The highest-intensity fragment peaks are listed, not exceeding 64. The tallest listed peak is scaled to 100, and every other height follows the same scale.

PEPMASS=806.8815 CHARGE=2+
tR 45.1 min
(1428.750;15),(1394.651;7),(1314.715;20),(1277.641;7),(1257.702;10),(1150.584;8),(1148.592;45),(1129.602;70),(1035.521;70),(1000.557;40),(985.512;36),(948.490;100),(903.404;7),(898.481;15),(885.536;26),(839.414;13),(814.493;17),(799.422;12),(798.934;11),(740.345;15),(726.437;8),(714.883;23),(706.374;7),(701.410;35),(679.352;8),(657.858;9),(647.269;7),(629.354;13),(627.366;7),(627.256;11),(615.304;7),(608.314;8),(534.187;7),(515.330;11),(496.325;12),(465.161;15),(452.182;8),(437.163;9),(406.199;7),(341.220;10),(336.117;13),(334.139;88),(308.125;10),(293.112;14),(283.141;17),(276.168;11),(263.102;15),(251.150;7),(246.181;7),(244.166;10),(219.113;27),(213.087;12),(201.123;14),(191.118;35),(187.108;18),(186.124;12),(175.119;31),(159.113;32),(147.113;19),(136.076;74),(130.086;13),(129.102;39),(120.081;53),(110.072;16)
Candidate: AFDMYSGDVMHLVK
Confidence: confident
Also possible: -
Formula: C72H109N17O21S2
Monoisotopic mass: 1611.7425 Da
Error: +3.7 ppm
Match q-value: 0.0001
Protein: Protein FAM3D (FAM3D, Q96BQ1)
Organism: Homo sapiens
Measured neutral mass: 1611.748 Da
Annotated peaks:
mz,ion
147.113,y1
246.181,y2
496.325,y4
627.366,y5
726.437,y6
898.481,y8
985.512,y9
1394.651,y12
219.113,b2
334.139,b3
129.102,y1-H2O
130.086,y1-NH3
191.118,a2
308.125,internal YSG
110.072,Imm-H
120.081,Imm-F
136.076,Imm-Y

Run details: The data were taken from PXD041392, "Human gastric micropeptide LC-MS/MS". Species of origin: Homo sapiens. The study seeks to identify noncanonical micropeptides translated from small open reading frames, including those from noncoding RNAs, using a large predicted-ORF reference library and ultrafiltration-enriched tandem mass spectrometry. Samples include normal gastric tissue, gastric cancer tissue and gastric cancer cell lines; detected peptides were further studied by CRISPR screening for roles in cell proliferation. Recorded for this sample: extract: 3-10 kDa ultrafiltration fraction. For digestion, trypsin was used. Setup: Orbitrap Fusion Lumos, HCD.